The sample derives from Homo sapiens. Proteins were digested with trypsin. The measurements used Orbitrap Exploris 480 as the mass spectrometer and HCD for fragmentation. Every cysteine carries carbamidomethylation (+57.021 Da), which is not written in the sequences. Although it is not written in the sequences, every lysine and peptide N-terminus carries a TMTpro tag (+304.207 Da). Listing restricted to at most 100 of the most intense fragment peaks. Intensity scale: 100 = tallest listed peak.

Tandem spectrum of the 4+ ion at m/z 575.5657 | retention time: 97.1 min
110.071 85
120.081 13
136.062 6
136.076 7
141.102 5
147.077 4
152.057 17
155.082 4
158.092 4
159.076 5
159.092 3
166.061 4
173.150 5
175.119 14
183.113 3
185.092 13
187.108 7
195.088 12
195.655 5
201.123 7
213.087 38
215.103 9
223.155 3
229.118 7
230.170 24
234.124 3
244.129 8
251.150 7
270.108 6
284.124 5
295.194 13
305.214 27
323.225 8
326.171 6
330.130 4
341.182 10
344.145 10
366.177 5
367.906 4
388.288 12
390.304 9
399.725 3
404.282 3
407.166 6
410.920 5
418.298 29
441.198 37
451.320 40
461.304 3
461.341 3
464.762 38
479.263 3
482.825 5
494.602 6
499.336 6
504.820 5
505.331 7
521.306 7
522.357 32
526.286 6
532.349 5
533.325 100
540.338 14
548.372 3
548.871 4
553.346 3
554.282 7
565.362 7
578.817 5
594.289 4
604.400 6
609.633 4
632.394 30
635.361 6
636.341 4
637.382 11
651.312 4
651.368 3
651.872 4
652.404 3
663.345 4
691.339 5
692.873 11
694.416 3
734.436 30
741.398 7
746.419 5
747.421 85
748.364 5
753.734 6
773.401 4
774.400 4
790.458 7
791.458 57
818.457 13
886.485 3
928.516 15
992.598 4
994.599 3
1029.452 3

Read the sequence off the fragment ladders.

The precursor at m/z 575.5657, charge 4+, has a neutral mass of 2298.234 Da.

y ladder, starting at 19.018 for water plus a proton, read from the C-terminus:
y1 451.320: +432.302 = K(+304.21)
y2 522.357: +71.037 = A
y3 637.382: +115.025 = D
y4 734.436: +97.054 = P
y5 791.458: +57.022 = G
y6 928.516: +137.058 = H
End of the y ladder to MH+: 1370.72 = an unresolved gap

b ladder, starting at 1.007 for a proton, read from the N-terminus:
b1 418.298: +417.291 = L/I with the terminal +304.21
b2 533.325: +115.027 = D
b3 632.394: +99.069 = V
b4 747.421: +115.027 = D
b5 818.457: +71.036 = A

Between the cleavages of b 818.457 and y 928.516, by the precursor mass: 553.28 = an unresolved gap

Result: LDVDA<gap 553.28>HGPDAK, incomplete where a mass is shown. L stands for leucine or isoleucine, which have the same mass.

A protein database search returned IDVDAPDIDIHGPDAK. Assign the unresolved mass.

- PDIDI: calculated 553.275, observed 553.28
Its calculated mass is 2298.235 Da, and the precursor gives 2298.234.

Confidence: very high
Marked peaks:
451.320,y1+
522.357,y2+
637.382,y3+
734.436,y4+
791.458,y5+
928.516,y6+
464.762,y6++
521.306,y7++
578.817,y8++
635.361,y9++
692.873,y10++
741.398,y11++
494.602,y11+++
418.298,b1+
533.325,b2+
632.394,b3+
747.421,b4+
818.457,b5+
774.400,b12-H2O++
390.304,a1+
505.331,a2+
604.400,a3+
790.458,a5+
155.082,int GP
185.092,int PD-CO
187.108,int DV-CO
195.088,int HG
201.123,int DI-CO
213.087,int PD
215.103,int DV
223.155,int IH-CO
229.118,int DI
251.150,int IH
270.108,int GPD
284.124,int DAP
326.171,int PDI
330.130,int DVD
344.145,int DID
366.177,int DIH
407.166,int HGPD
441.198,int PDID
479.263,int IDIH
554.282,int PDIDI
691.339,int PDIDIH
110.071,H immonium
305.214,whole tag